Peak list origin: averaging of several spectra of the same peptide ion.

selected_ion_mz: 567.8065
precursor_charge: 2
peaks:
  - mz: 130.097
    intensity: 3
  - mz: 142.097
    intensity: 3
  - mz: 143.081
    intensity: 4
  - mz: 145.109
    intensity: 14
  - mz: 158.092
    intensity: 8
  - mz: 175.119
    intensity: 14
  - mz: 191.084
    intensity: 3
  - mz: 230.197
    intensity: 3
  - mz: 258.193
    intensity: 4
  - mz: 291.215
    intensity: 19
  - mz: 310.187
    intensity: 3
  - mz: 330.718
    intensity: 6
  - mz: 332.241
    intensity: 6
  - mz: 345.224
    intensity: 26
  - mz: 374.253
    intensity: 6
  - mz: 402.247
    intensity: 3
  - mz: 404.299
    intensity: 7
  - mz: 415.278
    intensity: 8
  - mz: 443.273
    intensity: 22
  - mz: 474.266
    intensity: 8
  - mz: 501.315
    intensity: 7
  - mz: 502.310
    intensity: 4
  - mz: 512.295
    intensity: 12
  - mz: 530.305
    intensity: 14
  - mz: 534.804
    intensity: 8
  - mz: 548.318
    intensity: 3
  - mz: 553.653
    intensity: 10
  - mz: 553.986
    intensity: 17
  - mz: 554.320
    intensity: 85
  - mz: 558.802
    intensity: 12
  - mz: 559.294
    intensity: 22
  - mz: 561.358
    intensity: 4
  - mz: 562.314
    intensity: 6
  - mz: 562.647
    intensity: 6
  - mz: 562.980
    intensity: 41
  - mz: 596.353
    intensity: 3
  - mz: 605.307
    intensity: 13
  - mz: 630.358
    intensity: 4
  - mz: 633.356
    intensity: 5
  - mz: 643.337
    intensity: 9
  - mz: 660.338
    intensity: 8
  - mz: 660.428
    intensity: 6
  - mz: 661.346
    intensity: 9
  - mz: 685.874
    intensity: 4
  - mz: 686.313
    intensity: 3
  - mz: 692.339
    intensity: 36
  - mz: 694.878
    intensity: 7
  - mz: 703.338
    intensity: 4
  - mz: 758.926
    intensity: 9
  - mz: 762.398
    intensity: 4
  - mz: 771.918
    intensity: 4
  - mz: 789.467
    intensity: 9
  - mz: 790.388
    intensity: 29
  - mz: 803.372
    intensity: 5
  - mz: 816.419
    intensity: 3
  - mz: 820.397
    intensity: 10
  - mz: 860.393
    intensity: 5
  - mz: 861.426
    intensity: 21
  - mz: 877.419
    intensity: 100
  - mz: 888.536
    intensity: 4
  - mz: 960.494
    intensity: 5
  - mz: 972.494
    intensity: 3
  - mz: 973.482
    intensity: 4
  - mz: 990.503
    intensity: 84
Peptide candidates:
- [+144.1021]-LGQSMEAVR | 99%
Calculated mass: 1133.5985 Da
Stretches of unproven order: none
Fragment assignments: 877.419 (y8) | 692.339 (y6) | 790.388 (b6) | 345.224 (y3) | 559.294 (p-NH3++) | 443.273 (b3) | 861.426 (b7) | 530.305 (b4) | 145.109 (cleaved tag) | 175.119 (y1) | 605.307 (y5) | 512.295 (b4-H2O) | 558.802 (p-H2O++) | 820.397 (y7) | 643.337 (b5-H2O) | 661.346 (b5) | 415.278 (a3) | 474.266 (y4) | 158.092 (y1-NH3) | 633.356 (a5) | 860.393 (y8-NH3) | 960.494 (b8) | 803.372 (y7-NH3) | 762.398 (a6) | 258.193 (b1) | 502.310 (a4) | 230.197 (a1)

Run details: In terms of species, the sample is from Plasmodium falciparum. Fragmentation mode: HCD.